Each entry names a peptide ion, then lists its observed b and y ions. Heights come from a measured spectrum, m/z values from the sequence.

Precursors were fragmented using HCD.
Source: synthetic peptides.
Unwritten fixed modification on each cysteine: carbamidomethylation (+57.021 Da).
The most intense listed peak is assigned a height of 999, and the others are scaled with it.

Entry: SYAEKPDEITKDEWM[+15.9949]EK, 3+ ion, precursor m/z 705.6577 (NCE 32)
147.113 : 170 = y1+; 251.103 : 999 = b2+; 276.155 : 140 = y2+; 322.140 : 450 = b3+; 423.191 : 220 = y3+; 451.182 : 170 = b4+; 460.703 : 20 = b8++; 491.221 : 150 = y7++
541.745 : 150 = y8++; 567.769 : 20 = b10++; 579.277 : 50 = b5+; 598.287 : 50 = y9++; 609.270 : 180 = y4+; 631.817 : 30 = b11++; 662.808 : 130 = y10++; 676.330 : 40 = b6+
689.330 : 70 = b12++; 720.322 : 100 = y11++; 738.313 : 210 = y5+; 753.852 : 20 = b13++; 768.848 : 819 = y12++; 791.357 : 120 = b7+; 832.895 : 330 = y13++; 846.891 : 20 = b14++
853.340 : 490 = y6+; 897.417 : 150 = y14++; 920.400 : 270 = b8+; 932.935 : 460 = y15++; 981.435 : 200 = y7+; 1014.467 : 20 = y16++; 1033.484 : 110 = b9+; 1082.482 : 260 = y8+
1134.531 : 50 = b10+; 1195.566 : 40 = y9+; 1324.609 : 30 = y10+; 1439.636 : 30 = y11+; 1536.689 : 130 = y12+

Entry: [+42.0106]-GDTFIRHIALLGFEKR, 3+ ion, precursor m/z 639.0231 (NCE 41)
175.119 : 999 = y1+; 215.066 : 150 = b2+; 290.166 : 30 = y4++; 303.214 : 779 = y2+; 316.114 : 240 = b3+; 318.677 : 70 = y5++; 366.687 : 10 = b6++; 375.219 : 40 = y6++
431.761 : 10 = y7++; 432.257 : 110 = y3+; 435.217 : 579 = b7++; 463.182 : 130 = b4+; 491.759 : 260 = b8++; 527.277 : 320 = b9++; 576.266 : 30 = b5+; 579.325 : 120 = y4+
583.819 : 30 = b10++; 592.351 : 30 = y10++; 636.346 : 899 = y5+; 670.401 : 60 = y11++; 726.944 : 80 = y12++; 732.367 : 839 = b6+; 742.406 : 10 = b13++; 749.430 : 559 = y6+
800.478 : 90 = y13++; 851.002 : 50 = y14++; 862.515 : 360 = y7+; 869.426 : 899 = b7+; 933.552 : 430 = y8+; 982.510 : 40 = b8+; 1046.636 : 50 = y9+; 1053.548 : 70 = b9+
1166.632 : 30 = b10+; 1183.695 : 40 = y10+

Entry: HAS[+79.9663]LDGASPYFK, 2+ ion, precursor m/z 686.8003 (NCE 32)
147.113 : 350 = y1+; 209.103 : 999 = b2+; 294.181 : 589 = y2+; 376.102 : 30 = b3+; 457.245 : 60 = y3+; 458.682 : 30 = b9++; 489.186 : 20 = b4+; 554.297 : 539 = y4+
604.213 : 160 = b5+; 641.329 : 180 = y5+; 661.234 : 40 = b6+; 712.366 : 20 = y6+; 732.271 : 100 = b7+; 769.388 : 260 = y7+; 819.303 : 210 = b8+; 884.415 : 190 = y8+
997.499 : 140 = y9+; 1079.419 : 140 = b10+; 1164.497 : 80 = y10+

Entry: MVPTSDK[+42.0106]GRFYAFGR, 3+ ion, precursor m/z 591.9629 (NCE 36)
175.119 : 80 = y1+; 231.116 : 60 = b2+; 232.140 : 20 = y2+; 379.209 : 20 = y3+; 450.246 : 60 = y4+; 487.254 : 20 = y8++; 572.307 : 559 = y9++; 613.309 : 20 = y5+
629.820 : 90 = y10++; 673.336 : 549 = y11++; 723.860 : 879 = y12++; 760.378 : 70 = y6+; 772.386 : 999 = y13++; 821.920 : 20 = y14++

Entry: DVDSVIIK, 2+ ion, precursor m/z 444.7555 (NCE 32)
147.113 : 250 = y1+; 215.103 : 281 = b2+; 260.197 : 437 = y2+; 373.281 : 219 = y3+; 472.349 : 62 = y4+; 559.381 : 219 = y5+; 674.408 : 999 = y6+

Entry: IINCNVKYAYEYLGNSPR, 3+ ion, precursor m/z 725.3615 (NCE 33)
175.119 : 40 = y1+; 227.175 : 140 = b2+; 272.172 : 80 = y2+; 322.180 : 10 = y6++; 341.218 : 40 = b3+; 359.204 : 70 = y3+; 473.247 : 120 = y4+; 501.249 : 20 = b4+
530.268 : 999 = y5+; 538.781 : 10 = b9++; 615.292 : 40 = b5+; 643.352 : 549 = y6+; 684.834 : 20 = b11++; 714.360 : 120 = b6+; 730.862 : 60 = y12++; 806.416 : 480 = y7+
837.418 : 10 = y14++; 917.433 : 90 = y15++; 935.458 : 280 = y8+; 974.455 : 240 = y16++; 1005.519 : 60 = b8+; 1030.997 : 50 = y17++; 1076.556 : 70 = b9+; 1098.521 : 210 = y9+
1169.559 : 190 = y10+; 1332.622 : 220 = y11+; 1368.662 : 50 = b11+; 1460.717 : 90 = y12+; 1559.785 : 10 = y13+

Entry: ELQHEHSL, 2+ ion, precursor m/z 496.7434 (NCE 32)
110.071 : 659 = Imm-H; 132.102 : 370 = y1+; 219.134 : 999 = y2+; 243.134 : 170 = b2+; 311.651 : 280 = y5++; 356.193 : 629 = y3+; 371.193 : 90 = b3+; 375.680 : 160 = y6++
387.680 : 450 = b6++; 431.196 : 799 = b7++; 432.222 : 270 = y7++; 485.235 : 370 = y4+; 508.251 : 170 = b4+; 622.294 : 939 = y5+; 637.294 : 350 = b5+; 750.353 : 330 = y6+
774.353 : 280 = b6+; 861.385 : 160 = b7+; 863.437 : 70 = y7+

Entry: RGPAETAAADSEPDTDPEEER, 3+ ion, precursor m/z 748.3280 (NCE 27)
175.119 : 20 = y1+; 304.162 : 40 = y2+; 330.153 : 40 = y5++; 342.177 : 50 = b7++; 377.696 : 170 = b8++; 382.220 : 10 = b4+; 413.214 : 120 = b9++; 433.204 : 20 = y3+
470.728 : 100 = b10++; 511.262 : 50 = b5+; 514.244 : 120 = b11++; 544.231 : 999 = y9++; 578.765 : 20 = b12++; 608.752 : 10 = y10++; 612.310 : 40 = b6+; 659.299 : 390 = y5+
683.347 : 150 = b7+; 754.384 : 240 = b8+; 774.326 : 70 = y6+; 825.421 : 150 = b9+; 875.374 : 110 = y7+; 940.448 : 190 = b10+; 990.401 : 70 = y8+; 1027.480 : 80 = b11+
1087.454 : 849 = y9+; 1156.523 : 519 = b12+; 1216.496 : 30 = y10+; 1303.528 : 20 = y11+; 1418.555 : 20 = y12+

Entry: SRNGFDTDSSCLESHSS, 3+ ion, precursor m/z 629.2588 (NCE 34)
106.050 : 150 = y1+; 193.082 : 50 = y2+; 244.140 : 120 = b2+; 330.141 : 470 = y3+; 339.154 : 90 = b6++; 389.678 : 110 = b7++; 410.169 : 110 = y7++; 415.205 : 130 = b4+
417.173 : 569 = y4+; 447.191 : 60 = b8++; 490.707 : 80 = b9++; 546.215 : 569 = y5+; 562.273 : 539 = b5+; 659.299 : 629 = y6+; 677.300 : 999 = b6+; 778.348 : 200 = b7+
819.330 : 380 = y7+; 893.375 : 719 = b8+; 906.362 : 210 = y8+; 980.407 : 160 = b9+; 993.394 : 170 = y9+; 1067.439 : 120 = b10+; 1108.421 : 90 = y10+

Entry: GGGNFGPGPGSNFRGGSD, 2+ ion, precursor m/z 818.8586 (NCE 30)
115.050 : 20 = b2+; 134.045 : 20 = y1+; 172.072 : 50 = b3+; 221.077 : 50 = y2+; 286.115 : 270 = b4+; 433.183 : 200 = b5+; 490.204 : 120 = b6+; 491.221 : 190 = y5+
497.223 : 230 = y10++; 525.734 : 130 = y11++; 574.260 : 889 = y12++; 587.257 : 50 = b7+; 602.771 : 739 = y13++; 638.289 : 170 = y6+; 644.279 : 80 = b8+; 651.802 : 50 = b14++
676.305 : 130 = y14++; 752.332 : 240 = y7+; 839.364 : 190 = y8+; 896.386 : 150 = y9+; 993.438 : 719 = y10+; 1050.460 : 380 = y11+; 1147.513 : 999 = y12+; 1204.534 : 839 = y13+
1351.603 : 50 = y14+